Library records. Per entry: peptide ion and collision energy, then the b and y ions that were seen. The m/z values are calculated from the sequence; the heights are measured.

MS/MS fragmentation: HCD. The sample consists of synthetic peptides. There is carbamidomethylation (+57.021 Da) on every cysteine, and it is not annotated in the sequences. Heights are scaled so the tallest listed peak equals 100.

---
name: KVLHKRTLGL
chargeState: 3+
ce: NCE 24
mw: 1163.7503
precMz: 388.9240
peak_list:
  - [132.102, 12, "y1"]
  - [189.123, 9, "y2"]
  - [239.660, 2, "b4^2+"]
  - [344.229, 8, "y6^2+"]
  - [412.759, 19, "y7^2+"]
  - [469.301, 45, "y8^2+"]
  - [478.314, 3, "b4"]
  - [488.824, 11, "b8^2+"]
  - [517.335, 27, "b9^2+"]
  - [518.835, 100, "y9^2+"]
  - [559.356, 8, "y5"]
  - [687.451, 9, "y6"]
  - [824.510, 2, "y7"]

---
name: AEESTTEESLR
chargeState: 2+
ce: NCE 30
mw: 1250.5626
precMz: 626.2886
peak_list:
  - [175.119, 14, "y1"]
  - [201.087, 37, "b2"]
  - [288.203, 7, "y2"]
  - [330.130, 13, "b3"]
  - [367.688, 4, "y6^2+"]
  - [375.235, 26, "y3"]
  - [417.162, 3, "b4"]
  - [418.211, 3, "y7^2+"]
  - [504.278, 40, "y4"]
  - [526.249, 2, "y9^2+"]
  - [590.770, 4, "y10^2+"]
  - [633.320, 55, "y5"]
  - [734.368, 100, "y6"]
  - [835.416, 64, "y7"]
  - [922.448, 93, "y8"]
  - [1051.490, 49, "y9"]

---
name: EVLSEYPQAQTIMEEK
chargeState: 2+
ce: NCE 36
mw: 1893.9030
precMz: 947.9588
peak_list:
  - [147.113, 9, "y1"]
  - [229.118, 100, "b2"]
  - [276.155, 22, "y2"]
  - [342.202, 17, "b3"]
  - [405.198, 11, "y3"]
  - [475.237, 6, "y8^2+"]
  - [536.238, 47, "y4"]
  - [558.277, 3, "b5"]
  - [587.792, 12, "y10^2+"]
  - [649.323, 22, "y5"]
  - [750.370, 33, "y6"]
  - [878.429, 15, "y7"]
  - [949.466, 36, "y8"]
  - [1077.525, 9, "y9"]
  - [1174.577, 99, "y10"]
  - [1337.641, 16, "y11"]

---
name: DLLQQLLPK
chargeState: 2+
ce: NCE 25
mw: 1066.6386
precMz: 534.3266
peak_list:
  - [147.113, 6, "y1"]
  - [229.118, 71, "b2"]
  - [244.166, 100, "y2"]
  - [342.202, 18, "b3"]
  - [357.250, 25, "y3"]
  - [363.729, 4, "y6^2+"]
  - [420.271, 50, "y7^2+"]
  - [470.261, 6, "b4"]
  - [470.334, 8, "y4"]
  - [476.813, 2, "y8^2+"]
  - [598.320, 6, "b5"]
  - [598.392, 27, "y5"]
  - [711.404, 19, "b6"]
  - [726.451, 60, "y6"]
  - [824.488, 15, "b7"]
  - [839.535, 48, "y7"]

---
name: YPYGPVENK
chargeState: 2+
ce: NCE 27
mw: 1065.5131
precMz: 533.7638
peak_list:
  - [147.113, 4, "y1"]
  - [261.123, 23, "b2"]
  - [261.156, 13, "y2"]
  - [293.663, 3, "y5^2+"]
  - [390.198, 4, "y3"]
  - [403.706, 5, "y7^2+"]
  - [424.187, 5, "b3"]
  - [452.232, 100, "y8^2+"]
  - [481.208, 4, "b4"]
  - [586.320, 11, "y5"]
  - [643.341, 40, "y6"]
  - [677.329, 4, "b6"]
  - [806.404, 57, "y7"]
  - [903.457, 21, "y8"]
  - [920.415, 2, "b8"]

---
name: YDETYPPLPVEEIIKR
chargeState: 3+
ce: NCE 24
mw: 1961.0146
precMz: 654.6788
peak_list:
  - [279.098, 11, "b2"]
  - [408.140, 5, "b3"]
  - [492.298, 4, "y8^2+"]
  - [509.188, 6, "b4"]
  - [597.366, 4, "y10^2+"]
  - [645.893, 100, "y11^2+"]
  - [672.251, 4, "b5"]
  - [727.424, 15, "y12^2+"]
  - [777.948, 7, "y13^2+"]
  - [842.469, 10, "y14^2+"]
  - [899.983, 4, "y15^2+"]
  - [983.588, 3, "y8"]
  - [1193.725, 2, "y10"]

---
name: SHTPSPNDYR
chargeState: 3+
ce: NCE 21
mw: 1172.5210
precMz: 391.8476
peak_list:
  - [175.119, 5, "y1"]
  - [212.103, 10, "b4^2+"]
  - [225.098, 15, "b2"]
  - [255.619, 8, "b5^2+"]
  - [304.145, 6, "b6^2+"]
  - [326.146, 27, "b3"]
  - [332.656, 100, "y5^2+"]
  - [338.182, 45, "y2"]
  - [361.167, 3, "b7^2+"]
  - [423.199, 4, "b4"]
  - [453.209, 37, "y3"]
  - [475.222, 3, "y8^2+"]
  - [510.231, 72, "b5"]
  - [567.252, 43, "y4"]
  - [664.305, 42, "y5"]

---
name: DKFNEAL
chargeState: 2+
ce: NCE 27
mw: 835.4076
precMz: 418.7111
peak_list:
  - [132.102, 100, "y1"]
  - [203.139, 21, "y2"]
  - [244.129, 9, "b2"]
  - [253.124, 3, "b4^2+"]
  - [317.645, 19, "b5^2+"]
  - [505.241, 14, "b4"]
  - [634.283, 77, "b5"]
  - [705.320, 41, "b6"]

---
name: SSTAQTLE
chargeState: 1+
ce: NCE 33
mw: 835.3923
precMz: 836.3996
peak_list:
  - [148.060, 32, "y1"]
  - [175.071, 19, "b2"]
  - [261.145, 43, "y2"]
  - [276.119, 79, "b3"]
  - [347.156, 100, "b4"]
  - [475.215, 49, "b5"]
  - [490.251, 38, "y4"]
  - [576.262, 74, "b6"]

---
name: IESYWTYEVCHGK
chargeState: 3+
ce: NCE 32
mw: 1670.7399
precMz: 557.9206
peak_list:
  - [147.113, 41, "y1"]
  - [204.134, 18, "y2"]
  - [243.134, 60, "b2"]
  - [330.166, 7, "b3"]
  - [341.193, 33, "y3"]
  - [446.703, 7, "y7^2+"]
  - [497.227, 16, "y8^2+"]
  - [501.224, 47, "y4"]
  - [590.266, 24, "y9^2+"]
  - [600.292, 42, "y5"]
  - [715.314, 22, "y11^2+"]
  - [729.335, 61, "y6"]
  - [779.835, 7, "y12^2+"]
  - [780.356, 14, "b6"]
  - [892.398, 87, "y7"]
  - [993.446, 100, "y8"]
  - [1179.525, 42, "y9"]

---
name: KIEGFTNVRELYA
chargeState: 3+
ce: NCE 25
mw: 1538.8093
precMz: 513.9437
peak_list:
  - [242.186, 1, "b2"]
  - [253.118, 18, "y2"]
  - [371.229, 1, "b3"]
  - [523.293, 2, "b9^2+"]
  - [575.319, 3, "b5"]
  - [587.814, 15, "b10^2+"]
  - [644.356, 100, "b11^2+"]
  - [651.346, 5, "y5"]
  - [676.366, 3, "b6"]
  - [725.888, 61, "b12^2+"]
  - [750.414, 2, "y6"]
  - [790.409, 3, "b7"]
  - [864.457, 2, "y7"]

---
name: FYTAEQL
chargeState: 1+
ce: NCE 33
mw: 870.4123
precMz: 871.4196
peak_list:
  - [132.102, 11, "y1"]
  - [260.160, 31, "y2"]
  - [311.139, 100, "b2"]
  - [389.203, 12, "y3"]
  - [412.187, 80, "b3"]
  - [483.224, 20, "b4"]
  - [612.266, 16, "b5"]